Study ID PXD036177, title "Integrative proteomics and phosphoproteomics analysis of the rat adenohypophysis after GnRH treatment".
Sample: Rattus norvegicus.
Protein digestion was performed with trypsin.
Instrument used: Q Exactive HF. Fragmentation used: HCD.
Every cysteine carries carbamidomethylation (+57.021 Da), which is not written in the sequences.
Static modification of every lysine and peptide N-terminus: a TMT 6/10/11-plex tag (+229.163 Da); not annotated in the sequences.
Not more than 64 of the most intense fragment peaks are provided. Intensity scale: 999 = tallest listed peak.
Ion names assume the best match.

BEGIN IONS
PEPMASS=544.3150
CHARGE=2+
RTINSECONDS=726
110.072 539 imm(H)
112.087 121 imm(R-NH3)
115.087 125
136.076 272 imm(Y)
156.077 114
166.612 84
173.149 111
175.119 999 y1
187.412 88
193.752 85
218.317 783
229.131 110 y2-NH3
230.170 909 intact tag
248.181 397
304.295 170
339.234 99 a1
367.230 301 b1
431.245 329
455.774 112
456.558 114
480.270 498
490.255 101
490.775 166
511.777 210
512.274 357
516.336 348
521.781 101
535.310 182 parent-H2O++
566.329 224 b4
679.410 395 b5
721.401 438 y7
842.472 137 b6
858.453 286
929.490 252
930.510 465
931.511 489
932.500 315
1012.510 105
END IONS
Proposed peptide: HGAALYAR
Probability correct: 98%
Alternative assignments: none close
Mods: only the fixed ones | Molecular formula: C46[13C]4H79N14[15N]O12 | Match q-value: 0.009 | Protein match: Calsyntenin-3 (Clstn3, Q8R553) | Location: 770-777